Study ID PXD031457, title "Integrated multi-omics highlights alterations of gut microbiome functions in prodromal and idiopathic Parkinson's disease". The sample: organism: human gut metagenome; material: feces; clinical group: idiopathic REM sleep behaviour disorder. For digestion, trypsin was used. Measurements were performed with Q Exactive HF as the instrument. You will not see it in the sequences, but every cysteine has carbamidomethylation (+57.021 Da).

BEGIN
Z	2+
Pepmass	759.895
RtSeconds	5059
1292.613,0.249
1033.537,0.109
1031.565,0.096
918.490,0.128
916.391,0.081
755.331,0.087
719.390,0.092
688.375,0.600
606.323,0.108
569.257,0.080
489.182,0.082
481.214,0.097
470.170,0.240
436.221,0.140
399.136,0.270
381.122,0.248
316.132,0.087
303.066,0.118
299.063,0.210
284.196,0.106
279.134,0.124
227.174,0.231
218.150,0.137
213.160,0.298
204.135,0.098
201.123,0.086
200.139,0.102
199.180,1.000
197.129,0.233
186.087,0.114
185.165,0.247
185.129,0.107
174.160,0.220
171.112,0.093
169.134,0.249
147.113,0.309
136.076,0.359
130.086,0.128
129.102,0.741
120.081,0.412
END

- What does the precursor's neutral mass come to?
  With 1.00728 as the proton mass, (m/z − 1.00728) × 2 = 1517.775 Da.

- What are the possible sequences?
  LIGSDGEQLGIMSAK, confident

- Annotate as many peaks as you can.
  129.102 y1-H2O
130.086 y1-NH3
147.113 y1
199.180 a2
200.139 y2-H2O
201.123 y2-NH3
218.150 y2
227.174 b2
284.196 b3
436.221 y4
606.323 y6
1033.537 y10
1292.613 y13

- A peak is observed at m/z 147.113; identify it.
  Identity of m/z 147.113: y1 - the last residue (K), charge 1+.